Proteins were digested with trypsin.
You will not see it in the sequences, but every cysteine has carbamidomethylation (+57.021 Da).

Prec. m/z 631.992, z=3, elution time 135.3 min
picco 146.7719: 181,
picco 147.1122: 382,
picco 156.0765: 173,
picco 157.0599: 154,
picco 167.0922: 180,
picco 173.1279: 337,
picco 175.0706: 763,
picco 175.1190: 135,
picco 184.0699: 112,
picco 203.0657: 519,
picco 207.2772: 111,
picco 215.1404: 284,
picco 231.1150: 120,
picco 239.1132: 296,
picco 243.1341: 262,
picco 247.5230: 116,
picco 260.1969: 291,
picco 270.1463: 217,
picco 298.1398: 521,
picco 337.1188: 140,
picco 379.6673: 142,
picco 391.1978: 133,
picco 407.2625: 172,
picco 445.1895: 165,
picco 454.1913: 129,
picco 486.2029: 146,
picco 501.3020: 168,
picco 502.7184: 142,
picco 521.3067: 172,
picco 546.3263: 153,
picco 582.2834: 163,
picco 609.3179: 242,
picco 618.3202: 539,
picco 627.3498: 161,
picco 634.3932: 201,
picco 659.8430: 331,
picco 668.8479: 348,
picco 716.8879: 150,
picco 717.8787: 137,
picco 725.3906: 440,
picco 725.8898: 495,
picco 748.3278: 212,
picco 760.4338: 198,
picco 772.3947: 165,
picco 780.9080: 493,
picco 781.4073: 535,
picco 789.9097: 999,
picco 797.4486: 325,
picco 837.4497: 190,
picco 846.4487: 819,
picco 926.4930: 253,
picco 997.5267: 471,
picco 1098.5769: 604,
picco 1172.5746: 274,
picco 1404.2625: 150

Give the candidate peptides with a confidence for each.
DSLEITHTAEYLNFLK (99%)

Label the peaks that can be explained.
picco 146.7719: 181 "?",
picco 147.1122: 382 "y1",
picco 156.0765: 173 "?",
picco 157.0599: 154 "?",
picco 167.0922: 180 "?",
picco 173.1279: 337 "?",
picco 175.0706: 763 "a2",
picco 175.1190: 135 "?",
picco 184.0699: 112 "?",
picco 203.0657: 519 "b2",
picco 207.2772: 111 "?",
picco 215.1404: 284 "?",
picco 231.1150: 120 "?",
picco 239.1132: 296 "int. TH",
picco 243.1341: 262 "int. LE",
picco 247.5230: 116 "?",
picco 260.1969: 291 "y2",
picco 270.1463: 217 "?",
picco 298.1398: 521 "b3-H2O",
picco 337.1188: 140 "?",
picco 379.6673: 142 "?",
picco 391.1978: 133 "int. YLN",
picco 407.2625: 172 "y3",
picco 445.1895: 165 "b4",
picco 454.1913: 129 "?",
picco 486.2029: 146 "?",
picco 501.3020: 168 "?",
picco 502.7184: 142 "?",
picco 521.3067: 172 "y4",
picco 546.3263: 153 "?",
picco 582.2834: 163 "?",
picco 609.3179: 242 "y10-H2O^2",
picco 618.3202: 539 "y10^2",
picco 627.3498: 161 "?",
picco 634.3932: 201 "y5",
picco 659.8430: 331 "y11-H2O^2",
picco 668.8479: 348 "y11^2",
picco 716.8879: 150 "?",
picco 717.8787: 137 "?",
picco 725.3906: 440 "y12^2",
picco 725.8898: 495 "y12^2 M+1",
picco 748.3278: 212 "?",
picco 760.4338: 198 "?",
picco 772.3947: 165 "?",
picco 780.9080: 493 "y13-H2O^2",
picco 781.4073: 535 "y13-H2O^2 M+1",
picco 789.9097: 999 "y13^2",
picco 797.4486: 325 "y6",
picco 837.4497: 190 "y14-H2O^2",
picco 846.4487: 819 "y14^2",
picco 926.4930: 253 "y7",
picco 997.5267: 471 "y8",
picco 1098.5769: 604 "y9",
picco 1172.5746: 274 "?",
picco 1404.2625: 150 "?"

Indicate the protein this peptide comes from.
(thale cress) hypothetical protein (AT9943_LOCUS17649, A0A7G2F699), residues 541 to 556 (other genes whose proteins hold it: 5).